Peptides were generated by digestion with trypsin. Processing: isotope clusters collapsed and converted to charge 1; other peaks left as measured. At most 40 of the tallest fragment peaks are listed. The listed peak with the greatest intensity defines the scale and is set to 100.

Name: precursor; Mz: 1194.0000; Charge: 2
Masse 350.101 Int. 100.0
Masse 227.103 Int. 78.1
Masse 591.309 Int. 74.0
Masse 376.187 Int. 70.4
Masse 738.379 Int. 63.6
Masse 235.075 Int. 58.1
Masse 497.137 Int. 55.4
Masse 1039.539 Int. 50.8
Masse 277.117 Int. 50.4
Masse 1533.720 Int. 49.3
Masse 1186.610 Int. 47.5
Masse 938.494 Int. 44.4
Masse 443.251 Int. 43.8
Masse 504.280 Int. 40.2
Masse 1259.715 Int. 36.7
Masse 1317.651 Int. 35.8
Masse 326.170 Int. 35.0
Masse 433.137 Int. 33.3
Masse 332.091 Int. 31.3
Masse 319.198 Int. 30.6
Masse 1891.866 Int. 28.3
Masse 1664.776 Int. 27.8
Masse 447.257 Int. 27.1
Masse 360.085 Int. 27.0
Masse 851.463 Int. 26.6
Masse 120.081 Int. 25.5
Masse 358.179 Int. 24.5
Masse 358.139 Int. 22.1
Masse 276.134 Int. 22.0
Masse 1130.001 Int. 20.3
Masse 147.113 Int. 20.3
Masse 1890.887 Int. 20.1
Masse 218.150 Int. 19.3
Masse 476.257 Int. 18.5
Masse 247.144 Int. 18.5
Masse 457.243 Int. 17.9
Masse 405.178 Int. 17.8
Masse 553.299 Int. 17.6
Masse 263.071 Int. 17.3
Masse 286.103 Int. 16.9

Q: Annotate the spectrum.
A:
  147.113 y_1
  218.150 y_2
  319.198 y_3
  447.257 y_5
  504.280 y_6
  591.309 y_7
  738.379 y_8
  851.463 y_9
  938.494 y_10
  1039.539 y_11
  1186.610 y_12
  1317.651 y_13
  1533.720 y_15
  1664.776 y_16
  235.075 b_2
  350.101 b_3
  497.137 b_4
  286.103 b_3-CH4SO
  332.091 b_3-H2O
  433.137 b_4-CH4SO
  227.103 int PE
  263.071 int DM(ox)
  120.081 immonium F

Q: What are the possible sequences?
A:
#1 M(ox)SDM(ox)PEMSEMFTSLFSGGATAK | almost certain, 99%

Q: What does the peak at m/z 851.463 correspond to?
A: At m/z 851.463: y_9, corresponding to the last 9 residues (LFSGGATAK), charge 1+.

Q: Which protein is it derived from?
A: ER membrane protein complex subunit 7 homolog (LOC118266496, A0A2H1VV04, Spodoptera frugiperda), residues 190 to 211.

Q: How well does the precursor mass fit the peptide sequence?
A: The error is +0.7 ppm relative to the theoretical m/z of 1193.9991.